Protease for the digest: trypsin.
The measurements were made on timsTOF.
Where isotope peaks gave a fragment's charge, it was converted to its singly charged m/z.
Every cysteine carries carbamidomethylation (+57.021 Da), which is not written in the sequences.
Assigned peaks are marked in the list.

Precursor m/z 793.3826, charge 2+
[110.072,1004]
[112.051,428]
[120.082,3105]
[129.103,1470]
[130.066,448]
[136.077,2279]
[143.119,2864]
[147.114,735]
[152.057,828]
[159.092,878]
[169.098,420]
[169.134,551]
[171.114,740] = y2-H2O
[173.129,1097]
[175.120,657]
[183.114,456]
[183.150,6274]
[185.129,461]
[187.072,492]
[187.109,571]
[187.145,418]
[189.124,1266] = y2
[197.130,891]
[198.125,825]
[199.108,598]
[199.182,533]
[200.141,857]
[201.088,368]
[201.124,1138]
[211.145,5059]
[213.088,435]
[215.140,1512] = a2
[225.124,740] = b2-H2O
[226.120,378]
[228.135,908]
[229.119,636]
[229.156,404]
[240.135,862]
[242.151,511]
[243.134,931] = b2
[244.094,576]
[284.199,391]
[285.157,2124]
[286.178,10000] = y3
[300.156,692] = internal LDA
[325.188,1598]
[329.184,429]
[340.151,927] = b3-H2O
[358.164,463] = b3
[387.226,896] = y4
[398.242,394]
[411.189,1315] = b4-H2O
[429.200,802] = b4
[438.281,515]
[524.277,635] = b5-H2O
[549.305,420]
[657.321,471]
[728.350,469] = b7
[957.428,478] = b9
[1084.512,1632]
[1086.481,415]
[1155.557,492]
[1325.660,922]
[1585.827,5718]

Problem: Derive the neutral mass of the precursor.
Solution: By the relation M = (m/z − 1.00728) × 2, M is 1584.751 Da.

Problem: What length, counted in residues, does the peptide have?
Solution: The peptide is 15 residues long.

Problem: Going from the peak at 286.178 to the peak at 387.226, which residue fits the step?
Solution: The gap comes to 101.048. The residue that fits is threonine (T), residue mass 101.048.

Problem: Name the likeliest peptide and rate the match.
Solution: {"ELDALDANDELTPLG": "99%"}

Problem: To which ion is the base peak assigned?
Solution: m/z 286.178, ion y3, the last 3 residues (PLG), charge 1+.

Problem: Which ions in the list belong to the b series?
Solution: b2, b3, b4, b7 and b9.

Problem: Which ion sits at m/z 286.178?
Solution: Ion: y3. m/z: 286.178. Corresponds to the last 3 residues (PLG), charge 1+.